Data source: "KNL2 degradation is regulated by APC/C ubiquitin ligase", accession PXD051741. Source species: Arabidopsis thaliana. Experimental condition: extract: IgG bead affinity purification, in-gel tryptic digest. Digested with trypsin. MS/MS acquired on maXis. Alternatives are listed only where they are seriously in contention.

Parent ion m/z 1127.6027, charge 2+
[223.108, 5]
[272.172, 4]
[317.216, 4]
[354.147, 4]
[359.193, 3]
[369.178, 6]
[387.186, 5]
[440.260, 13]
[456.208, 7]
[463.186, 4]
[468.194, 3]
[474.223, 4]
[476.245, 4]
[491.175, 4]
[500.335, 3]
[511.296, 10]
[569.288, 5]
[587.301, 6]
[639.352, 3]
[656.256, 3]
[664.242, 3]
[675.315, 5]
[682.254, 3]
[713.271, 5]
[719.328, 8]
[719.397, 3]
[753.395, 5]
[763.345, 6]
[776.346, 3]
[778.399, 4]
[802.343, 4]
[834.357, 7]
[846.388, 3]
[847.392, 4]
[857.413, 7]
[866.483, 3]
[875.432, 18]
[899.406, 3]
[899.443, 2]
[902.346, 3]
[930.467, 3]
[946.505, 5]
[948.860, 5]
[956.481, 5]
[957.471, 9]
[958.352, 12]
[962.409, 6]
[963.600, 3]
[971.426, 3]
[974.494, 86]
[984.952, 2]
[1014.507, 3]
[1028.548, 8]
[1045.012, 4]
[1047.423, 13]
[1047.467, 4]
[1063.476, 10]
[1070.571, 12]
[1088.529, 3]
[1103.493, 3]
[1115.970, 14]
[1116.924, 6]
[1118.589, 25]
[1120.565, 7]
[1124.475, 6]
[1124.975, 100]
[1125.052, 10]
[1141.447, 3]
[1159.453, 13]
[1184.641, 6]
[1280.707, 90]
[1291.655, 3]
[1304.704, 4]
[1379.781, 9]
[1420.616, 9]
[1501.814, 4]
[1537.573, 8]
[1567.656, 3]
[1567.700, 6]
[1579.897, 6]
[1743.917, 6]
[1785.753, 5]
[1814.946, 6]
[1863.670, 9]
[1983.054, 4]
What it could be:
1. TPSFNQSLVPLGFLNQAPAPR: 95%
PTMs: none
Calculated monoisotopic mass: 2253.1906 Da
Mass error: +0.1 ppm
Matched intensity: 46%
Cleavages seen: 11 of 20
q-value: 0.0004
Assignments:
m/z 1280.71: y12
m/z 974.49: b9
m/z 1118.59: precursor-H2O²⁺
m/z 875.43: b8
m/z 440.26: y4
m/z 1070.57: y10
m/z 511.30: y5
m/z 1379.78: y13
m/z 957.47: b9-NH3
m/z 1028.55: y19²⁺
m/z 857.41: b8-H2O
m/z 1184.64: b11
m/z 1743.92: b16
m/z 1814.95: b17
m/z 1579.90: y15
m/z 956.48: b9-H2O
m/z 753.40: y7
m/z 675.32: b6
m/z 946.51: a9
m/z 272.17: y2
m/z 1501.81: b14
m/z 1983.05: b19
m/z 866.48: y8
m/z 639.35: y6